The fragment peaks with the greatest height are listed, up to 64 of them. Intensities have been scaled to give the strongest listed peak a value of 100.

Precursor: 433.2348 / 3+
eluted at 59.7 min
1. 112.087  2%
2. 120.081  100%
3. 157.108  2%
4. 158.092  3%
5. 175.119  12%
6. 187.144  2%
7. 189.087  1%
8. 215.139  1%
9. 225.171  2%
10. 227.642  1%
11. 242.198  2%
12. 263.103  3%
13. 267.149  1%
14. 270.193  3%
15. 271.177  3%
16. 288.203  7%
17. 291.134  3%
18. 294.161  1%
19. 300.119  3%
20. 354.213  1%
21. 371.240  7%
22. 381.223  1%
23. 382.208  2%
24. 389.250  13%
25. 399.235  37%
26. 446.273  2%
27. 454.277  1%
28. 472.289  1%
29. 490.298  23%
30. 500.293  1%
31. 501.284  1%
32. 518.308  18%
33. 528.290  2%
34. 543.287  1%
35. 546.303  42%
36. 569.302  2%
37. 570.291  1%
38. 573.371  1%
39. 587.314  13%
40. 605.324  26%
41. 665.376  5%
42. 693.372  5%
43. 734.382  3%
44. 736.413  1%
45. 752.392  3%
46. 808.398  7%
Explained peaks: 175.119 is y_1 +R; 288.203 is y_2 +L; 389.250 is y_3 +T; 490.298 is y_4 +T; 605.324 is y_5 +D; 752.392 is y_6 +F; 270.193 is b_2 +RI; 399.235 is b_3 +E; 546.303 is b_4 +F; 693.372 is b_5 +F; 808.398 is b_6 +D; 157.108 is y_1-H2O; 158.092 is y_1-NH3; 271.177 is y_2-NH3; 472.289 is y_4-H2O; 587.314 is y_5-H2O; 294.161 is y_5-H2O²⁺; 734.382 is y_6-H2O; 381.223 is b_3-H2O; 382.208 is b_3-NH3; 528.290 is b_4-H2O; 242.198 is a_2; 371.240 is a_3; 518.308 is a_4; 665.376 is a_5; 187.144 is int. TL-CO; 215.139 is int. TL; 263.103 is int. FD; 112.087 is imm R-NH3; 120.081 is imm F
Assignment: RIEFFDTTLR (99%)
Explained intensity: 94% | From protein: 2-isopropylmalate synthase (leuA, A0A857DJY6) | Measured neutral mass: 1296.683 Da | Residues whose order the peaks leave open: R1-I2

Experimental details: Sample source (organism): Dehalobacter restrictus. Digestion: trypsin. Peptides were fragmented with HCD and the spectra were recorded on Orbitrap Exploris 480.